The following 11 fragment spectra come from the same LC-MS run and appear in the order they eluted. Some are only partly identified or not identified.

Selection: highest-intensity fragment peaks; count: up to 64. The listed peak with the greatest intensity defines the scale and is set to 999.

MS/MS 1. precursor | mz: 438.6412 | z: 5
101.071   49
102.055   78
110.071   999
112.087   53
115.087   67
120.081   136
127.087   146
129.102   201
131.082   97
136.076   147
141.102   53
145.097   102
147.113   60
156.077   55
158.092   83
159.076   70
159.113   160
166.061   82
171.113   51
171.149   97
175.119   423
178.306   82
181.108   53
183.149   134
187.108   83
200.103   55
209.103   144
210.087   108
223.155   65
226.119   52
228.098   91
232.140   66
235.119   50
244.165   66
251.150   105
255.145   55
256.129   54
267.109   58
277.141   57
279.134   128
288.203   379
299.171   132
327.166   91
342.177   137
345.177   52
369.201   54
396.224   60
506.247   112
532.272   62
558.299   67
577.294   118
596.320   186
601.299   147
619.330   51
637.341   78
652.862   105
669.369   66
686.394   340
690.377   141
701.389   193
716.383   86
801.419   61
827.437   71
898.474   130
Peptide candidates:
  ASSVVVSGTPIHRPN(deam)GQTRPK (confidence 98%)
Precursor error: -0.8 ppm
Observed mass: 2188.170 Da
Marked peaks: 147.113 is y1 | 244.165 is y2 | 686.394 is y6 | 801.419 is y7 | 898.474 is y8 | 596.320 is y10++ | 652.862 is y11++ | 701.389 is y12++ | 159.076 is b2 | 345.177 is b4 | 129.102 is y1-H2O | 228.098 is b3-H2O | 327.166 is b4-H2O | 131.082 is a2 | 256.129 is internal-GTP | 506.247 is internal-HRPN(deam) | 716.383 is internal-PIHRPN(deam) | 101.071 is immonium Q | 110.071 is immonium H | 112.087 is immonium R-NH3

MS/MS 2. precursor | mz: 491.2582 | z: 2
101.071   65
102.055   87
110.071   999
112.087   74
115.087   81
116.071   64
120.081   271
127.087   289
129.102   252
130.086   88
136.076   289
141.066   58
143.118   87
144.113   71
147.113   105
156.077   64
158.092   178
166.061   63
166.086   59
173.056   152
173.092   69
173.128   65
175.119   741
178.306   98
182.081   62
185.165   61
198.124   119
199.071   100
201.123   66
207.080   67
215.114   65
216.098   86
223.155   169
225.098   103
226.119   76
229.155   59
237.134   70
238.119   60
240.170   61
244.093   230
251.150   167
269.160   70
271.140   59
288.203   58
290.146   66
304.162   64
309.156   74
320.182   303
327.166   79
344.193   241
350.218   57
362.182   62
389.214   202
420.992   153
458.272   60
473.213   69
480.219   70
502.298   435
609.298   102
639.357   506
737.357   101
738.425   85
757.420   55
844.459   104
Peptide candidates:
  N(deam)GAVHIVDR (confidence 98%)
Precursor error: -2.1 ppm
Observed mass: 980.502 Da
Marked peaks: 175.119 is y1 | 290.146 is y2 | 389.214 is y3 | 502.298 is y4 | 639.357 is y5 | 320.182 is y5++ | 738.425 is y6 | 173.056 is b2 | 244.093 is b3 | 480.219 is b5 | 158.092 is y1-NH3 | 216.098 is a3 | 223.155 is internal-HI-CO | 237.134 is internal-VH | 251.150 is internal-HI | 350.218 is internal-VHI | 110.071 is immonium H | 112.087 is immonium R-NH3

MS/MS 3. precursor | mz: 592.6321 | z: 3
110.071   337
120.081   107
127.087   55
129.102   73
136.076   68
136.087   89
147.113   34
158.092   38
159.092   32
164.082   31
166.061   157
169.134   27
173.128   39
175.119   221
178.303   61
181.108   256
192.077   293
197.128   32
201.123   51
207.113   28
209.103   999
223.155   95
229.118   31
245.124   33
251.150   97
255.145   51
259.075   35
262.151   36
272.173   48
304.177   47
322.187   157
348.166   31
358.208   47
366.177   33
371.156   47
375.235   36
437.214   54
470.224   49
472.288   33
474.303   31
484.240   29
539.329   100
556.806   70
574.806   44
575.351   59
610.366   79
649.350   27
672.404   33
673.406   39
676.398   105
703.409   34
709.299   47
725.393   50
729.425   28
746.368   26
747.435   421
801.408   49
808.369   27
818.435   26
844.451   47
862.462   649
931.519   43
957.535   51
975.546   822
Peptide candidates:
  NNGHSAQVEIDAPVAPR via the M+1 peak (confidence 80%)
Observed mass: 1774.874 Da (M+1 peak)
Marked peaks: 175.119 is y1 | 272.173 is y2 | 539.329 is y5 | 610.366 is y6 | 725.393 is y7 | 709.299 is b7 | 808.369 is b8 | 158.092 is y1-NH3 | 255.145 is y2-NH3 | 110.071 is immonium H

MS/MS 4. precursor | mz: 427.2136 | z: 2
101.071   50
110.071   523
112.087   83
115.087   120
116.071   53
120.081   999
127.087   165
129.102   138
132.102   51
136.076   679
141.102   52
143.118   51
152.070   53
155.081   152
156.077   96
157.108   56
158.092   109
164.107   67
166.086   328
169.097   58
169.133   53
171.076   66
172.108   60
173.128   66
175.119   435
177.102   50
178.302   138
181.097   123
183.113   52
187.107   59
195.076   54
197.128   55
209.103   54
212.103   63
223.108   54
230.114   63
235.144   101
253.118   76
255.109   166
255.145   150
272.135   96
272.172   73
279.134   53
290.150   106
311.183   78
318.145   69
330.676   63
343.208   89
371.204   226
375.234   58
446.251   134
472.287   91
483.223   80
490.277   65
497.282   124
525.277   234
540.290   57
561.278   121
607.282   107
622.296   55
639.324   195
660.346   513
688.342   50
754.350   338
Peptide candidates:
  VDRPGYF (confidence 95%)
Precursor error: -0.4 ppm
Observed mass: 852.413 Da
Marked peaks: 166.086 is y1 | 483.223 is y4 | 639.324 is y5 | 754.350 is y6 | 371.204 is b3 | 525.277 is b5 | 688.342 is b6 | 622.296 is y5-NH3 | 187.107 is a2 | 343.208 is a3 | 497.282 is a5 | 660.346 is a6 | 311.183 is internal-RPG | 318.145 is internal-PGY | 112.087 is immonium R-NH3 | 120.081 is immonium F | 136.076 is immonium Y

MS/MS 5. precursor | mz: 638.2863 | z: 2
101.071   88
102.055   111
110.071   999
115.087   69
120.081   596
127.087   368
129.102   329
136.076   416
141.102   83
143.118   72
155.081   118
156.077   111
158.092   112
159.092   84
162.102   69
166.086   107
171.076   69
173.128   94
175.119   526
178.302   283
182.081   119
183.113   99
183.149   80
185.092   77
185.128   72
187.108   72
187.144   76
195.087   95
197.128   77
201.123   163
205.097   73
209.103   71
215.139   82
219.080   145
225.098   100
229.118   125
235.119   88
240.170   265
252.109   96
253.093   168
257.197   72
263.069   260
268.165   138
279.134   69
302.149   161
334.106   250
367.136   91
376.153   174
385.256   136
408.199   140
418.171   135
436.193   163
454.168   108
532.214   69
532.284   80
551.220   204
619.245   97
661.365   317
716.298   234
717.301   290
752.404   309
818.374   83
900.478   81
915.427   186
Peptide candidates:
  LDM(ox)ALPSGGHDF (confidence 85%)
Precursor error: -1.6 ppm
Observed mass: 1274.558 Da
Marked peaks: 166.086 is y1 | 418.171 is y3 | 532.214 is y5 | 619.245 is y6 | 716.298 is y7 | 229.118 is b2 | 376.153 is b3 | 201.123 is a2 | 252.109 is internal-GGH | 334.106 is internal-DM(ox)A | 367.136 is internal-GGHD | 436.193 is internal-PSGGH | 551.220 is internal-PSGGHD | 110.071 is immonium H | 120.081 is immonium F

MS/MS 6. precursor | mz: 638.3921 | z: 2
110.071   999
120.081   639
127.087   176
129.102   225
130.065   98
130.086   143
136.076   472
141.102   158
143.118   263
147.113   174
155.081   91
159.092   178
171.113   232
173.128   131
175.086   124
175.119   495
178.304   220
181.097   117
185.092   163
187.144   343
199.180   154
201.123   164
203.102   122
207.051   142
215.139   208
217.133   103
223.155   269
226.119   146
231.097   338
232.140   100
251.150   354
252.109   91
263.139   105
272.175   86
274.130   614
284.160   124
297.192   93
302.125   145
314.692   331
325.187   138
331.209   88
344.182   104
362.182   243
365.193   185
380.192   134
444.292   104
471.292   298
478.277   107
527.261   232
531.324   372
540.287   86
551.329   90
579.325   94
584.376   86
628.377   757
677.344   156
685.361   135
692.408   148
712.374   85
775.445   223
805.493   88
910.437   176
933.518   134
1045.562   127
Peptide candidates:
  TLLNHLLPGAVK (confidence 70%)
Observed mass: 1274.770 Da
Marked peaks: 147.113 is y1 | 471.292 is y5 | 584.376 is y6 | 531.324 is y10++ | 215.139 is b2 | 579.325 is b5 | 692.408 is b6 | 805.493 is b7 | 129.102 is y1-H2O | 130.086 is y1-NH3 | 187.144 is a2 | 551.329 is a5 | 226.119 is internal-PGA | 325.187 is internal-PGAV | 365.193 is internal-LNH | 478.277 is internal-LLNH | 110.071 is immonium H

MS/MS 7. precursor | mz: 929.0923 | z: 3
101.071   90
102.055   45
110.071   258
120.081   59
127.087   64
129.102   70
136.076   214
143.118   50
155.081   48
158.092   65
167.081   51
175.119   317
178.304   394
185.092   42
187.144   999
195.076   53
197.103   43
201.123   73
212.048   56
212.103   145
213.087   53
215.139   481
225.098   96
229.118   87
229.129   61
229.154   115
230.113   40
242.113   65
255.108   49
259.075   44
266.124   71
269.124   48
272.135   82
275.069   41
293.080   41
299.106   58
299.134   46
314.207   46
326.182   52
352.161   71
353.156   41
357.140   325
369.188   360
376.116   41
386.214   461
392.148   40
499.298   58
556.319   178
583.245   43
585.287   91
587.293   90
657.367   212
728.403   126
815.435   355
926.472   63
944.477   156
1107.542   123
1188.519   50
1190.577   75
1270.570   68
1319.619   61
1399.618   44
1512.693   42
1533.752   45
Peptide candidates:
  TLVEM(ox)TESHQTLEM(diox)YESATGIPNR (confidence 90%)
Precursor error: -1.1 ppm
Observed mass: 2784.255 Da
Marked peaks: 175.119 is y1 | 386.214 is y3 | 499.298 is y4 | 556.319 is y5 | 657.367 is y6 | 728.403 is y7 | 815.435 is y8 | 944.477 is y9 | 1107.542 is y10 | 1270.570 is y11 | 1399.618 is y12 | 1512.693 is y13 | 215.139 is b2 | 314.207 is b3 | 158.092 is y1-NH3 | 272.135 is y2-NH3 | 369.188 is y3-NH3 | 926.472 is y9-H2O | 187.144 is a2 | 197.103 is internal-SH-CO | 201.123 is internal-VE-CO | 212.103 is internal-PN | 225.098 is internal-SH | 229.118 is internal-VE | 230.113 is internal-QT | 266.124 is internal-HQ | 275.069 is internal-EM(diox)-H2O | 293.080 is internal-EM(diox) | 353.156 is internal-SHQ | 101.071 is immonium Q | 102.055 is immonium E | 110.071 is immonium H | 136.076 is immonium Y

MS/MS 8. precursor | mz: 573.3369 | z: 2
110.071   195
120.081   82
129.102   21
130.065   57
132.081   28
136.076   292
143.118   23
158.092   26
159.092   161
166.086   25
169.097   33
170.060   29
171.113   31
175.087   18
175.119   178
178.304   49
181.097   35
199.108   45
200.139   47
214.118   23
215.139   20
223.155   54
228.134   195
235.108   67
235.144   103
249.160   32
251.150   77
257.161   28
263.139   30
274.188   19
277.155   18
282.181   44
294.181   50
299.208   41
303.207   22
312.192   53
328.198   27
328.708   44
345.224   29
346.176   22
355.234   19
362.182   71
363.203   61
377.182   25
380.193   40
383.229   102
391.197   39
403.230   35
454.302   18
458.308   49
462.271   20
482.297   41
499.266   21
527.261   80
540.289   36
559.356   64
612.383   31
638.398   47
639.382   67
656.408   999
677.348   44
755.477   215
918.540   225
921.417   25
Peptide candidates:
  GGIYVPTLAVR (confidence 99%)
Precursor error: -1.0 ppm
Observed mass: 1144.659 Da
Marked peaks: 175.119 is y1 | 274.188 is y2 | 345.224 is y3 | 458.308 is y4 | 559.356 is y5 | 656.408 is y6 | 328.708 is y6++ | 755.477 is y7 | 918.540 is y8 | 228.134 is b3 | 391.197 is b4 | 158.092 is y1-NH3 | 257.161 is y2-NH3 | 328.198 is y3-NH3 | 638.398 is y6-H2O | 639.382 is y6-NH3 | 200.139 is a3 | 363.203 is a4 | 143.118 is internal-GI-CO | 171.113 is internal-GI | 181.097 is internal-PT-H2O | 199.108 is internal-PT | 215.139 is internal-TL | 235.144 is internal-YV-CO | 249.160 is internal-IY-CO | 263.139 is internal-YV | 277.155 is internal-IY | 294.181 is internal-PTL-H2O | 312.192 is internal-PTL | 383.229 is internal-PTLA | 482.297 is internal-PTLAV | 136.076 is immonium Y

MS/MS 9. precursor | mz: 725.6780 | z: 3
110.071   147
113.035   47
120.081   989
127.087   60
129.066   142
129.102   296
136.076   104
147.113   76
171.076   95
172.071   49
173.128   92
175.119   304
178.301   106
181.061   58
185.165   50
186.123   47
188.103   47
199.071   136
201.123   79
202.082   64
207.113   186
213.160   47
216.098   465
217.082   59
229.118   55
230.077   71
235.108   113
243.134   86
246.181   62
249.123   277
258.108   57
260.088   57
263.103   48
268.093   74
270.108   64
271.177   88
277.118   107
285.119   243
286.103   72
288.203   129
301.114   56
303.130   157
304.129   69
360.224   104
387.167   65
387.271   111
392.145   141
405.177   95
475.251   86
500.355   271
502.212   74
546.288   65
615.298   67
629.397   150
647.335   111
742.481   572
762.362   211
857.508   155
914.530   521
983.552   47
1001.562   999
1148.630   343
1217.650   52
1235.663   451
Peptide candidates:
  FEDFKFDLGNSLDTADNVK (confidence 99%)
Precursor error: -2.1 ppm
Observed mass: 2174.012 Da
Marked peaks: 147.113 is y1 | 246.181 is y2 | 360.224 is y3 | 475.251 is y4 | 546.288 is y5 | 647.335 is y6 | 762.362 is y7 | 277.118 is b2 | 392.145 is b3 | 129.102 is y1-H2O | 615.298 is y12-NH3++ | 249.123 is a2 | 301.114 is internal-ADN | 120.081 is immonium F

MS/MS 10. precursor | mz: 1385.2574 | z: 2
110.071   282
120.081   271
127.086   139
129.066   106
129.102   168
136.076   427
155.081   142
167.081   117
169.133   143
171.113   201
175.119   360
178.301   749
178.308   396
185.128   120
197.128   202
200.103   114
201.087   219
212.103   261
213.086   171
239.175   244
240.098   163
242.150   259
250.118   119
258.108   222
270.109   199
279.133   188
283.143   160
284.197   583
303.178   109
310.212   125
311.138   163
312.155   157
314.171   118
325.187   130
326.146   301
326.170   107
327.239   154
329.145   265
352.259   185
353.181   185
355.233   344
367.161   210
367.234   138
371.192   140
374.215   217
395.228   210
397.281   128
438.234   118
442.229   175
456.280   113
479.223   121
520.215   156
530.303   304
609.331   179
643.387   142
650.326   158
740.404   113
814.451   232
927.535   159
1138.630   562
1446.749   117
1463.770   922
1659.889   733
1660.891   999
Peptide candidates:
  LGLLAEQLGVDPVPGGNPNLGNIGVAQR via the M+1 peak (confidence 90%)
Observed mass: 2768.500 Da (M+1 peak)
Marked peaks: 175.119 is y1 | 303.178 is y2 | 374.215 is y3 | 530.303 is y5 | 643.387 is y6 | 814.451 is y8 | 927.535 is y9 | 1138.630 is y11 | 1463.770 is y15 | 1659.889 is y17 | 171.113 is b2 | 284.197 is b3 | 397.281 is b4 | 740.404 is y7-NH3 | 1446.749 is y15-NH3 | 212.103 is internal-PGG | 312.155 is internal-VDP | 314.171 is internal-LAE | 325.187 is internal-PNL | 326.146 is internal-NPN | 329.145 is internal-AEQ | 353.181 is internal-EQL-H2O | 355.233 is internal-GLLA | 371.192 is internal-EQL | 442.229 is internal-LAEQ | 609.331 is internal-PNLGNI | 1660.891 is y17 13C

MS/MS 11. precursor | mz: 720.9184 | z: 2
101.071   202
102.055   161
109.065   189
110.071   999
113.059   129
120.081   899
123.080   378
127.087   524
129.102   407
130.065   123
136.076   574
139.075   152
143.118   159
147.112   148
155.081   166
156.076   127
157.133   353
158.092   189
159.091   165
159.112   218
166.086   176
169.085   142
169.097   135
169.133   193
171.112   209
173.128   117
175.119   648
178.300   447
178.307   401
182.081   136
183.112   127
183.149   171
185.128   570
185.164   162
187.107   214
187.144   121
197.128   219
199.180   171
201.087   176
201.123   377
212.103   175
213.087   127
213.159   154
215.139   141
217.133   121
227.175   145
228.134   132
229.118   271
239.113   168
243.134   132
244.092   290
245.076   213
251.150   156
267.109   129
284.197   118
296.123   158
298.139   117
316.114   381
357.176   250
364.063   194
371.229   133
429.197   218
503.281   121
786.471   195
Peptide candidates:
  IAEDLIAVLDQLK (confidence 70%)
Observed mass: 1439.822 Da
Marked peaks: 147.112 is y1 | 503.281 is y4 | 786.471 is y7 | 185.128 is b2 | 429.197 is b4 | 129.102 is y1-H2O | 371.229 is y3-NH3 | 157.133 is a2 | 101.071 is immonium Q | 102.055 is immonium E

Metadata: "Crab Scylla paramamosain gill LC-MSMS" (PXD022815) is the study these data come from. Taxon: Scylla paramamosain. Digested with trypsin. Instrument: Orbitrap Fusion Lumos (fragmentation by HCD).